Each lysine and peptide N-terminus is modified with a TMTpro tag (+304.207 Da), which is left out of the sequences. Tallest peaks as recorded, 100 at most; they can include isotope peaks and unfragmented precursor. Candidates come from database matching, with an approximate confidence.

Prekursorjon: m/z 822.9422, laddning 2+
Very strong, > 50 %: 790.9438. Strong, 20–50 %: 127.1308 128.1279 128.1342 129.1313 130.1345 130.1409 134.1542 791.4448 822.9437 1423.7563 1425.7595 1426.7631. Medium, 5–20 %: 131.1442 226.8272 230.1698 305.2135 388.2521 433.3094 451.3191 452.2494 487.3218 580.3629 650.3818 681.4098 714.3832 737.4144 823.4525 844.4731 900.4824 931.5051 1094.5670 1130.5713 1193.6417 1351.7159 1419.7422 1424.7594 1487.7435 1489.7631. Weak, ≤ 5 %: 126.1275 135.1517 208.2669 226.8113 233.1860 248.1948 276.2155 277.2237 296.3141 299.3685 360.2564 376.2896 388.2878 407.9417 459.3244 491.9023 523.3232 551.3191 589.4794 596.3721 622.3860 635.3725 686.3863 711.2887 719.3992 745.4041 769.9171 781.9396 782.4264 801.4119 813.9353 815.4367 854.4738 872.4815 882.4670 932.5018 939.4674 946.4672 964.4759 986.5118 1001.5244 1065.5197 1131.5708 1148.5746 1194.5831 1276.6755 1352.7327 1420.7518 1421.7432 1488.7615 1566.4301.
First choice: M(+15.99)VYSYTEK
Probability correct: 0.99
Modifications: oxidation on M1 | Mass error: -1.7 ppm | Intensity explained: 70% | Backbone bonds with an ion: 7 of 7 | Precursor neutral mass: 1643.870 Da | Stretches of unproven order: none
Labelled peaks:
ion	m/z
reporter	126.1275
reporter	127.1308
reporter	128.1279
reporter	128.1342
reporter	129.1313
reporter	130.1345
reporter	130.1409
reporter	131.1442
reporter	134.1542
reporter	135.1517
tag ion	305.2135
y1-H2O+	433.3094
y1+	451.3191
b1+	452.2494
b2-CH4SO+	487.3218
a2+	523.3232
b2+	551.3191
y2+	580.3629
b3-CH4SO+	650.3818
y3+	681.4098
a3+	686.3863
b3+	714.3832
b4-CH4SO+	737.4144
precursor-CH4SO++	790.9438
precursor-CH4SO++ iso1	791.4448
b4+	801.4119
precursor-H2O++	813.9353
precursor++	822.9437
precursor++ iso1	823.4525
y4+	844.4731
b5-CH4SO+	900.4824
y5+	931.5051
y5+ iso1	932.5018
b5-H2O+	946.4672
b5+	964.4759
b6-CH4SO+	1001.5244
b6+	1065.5197
y6+	1094.5670
b7-CH4SO+	1130.5713
b7-CH4SO+ iso1	1131.5708
y7+	1193.6417

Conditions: Protease for the digest: trypsin. The data come from Orbitrap Fusion Lumos.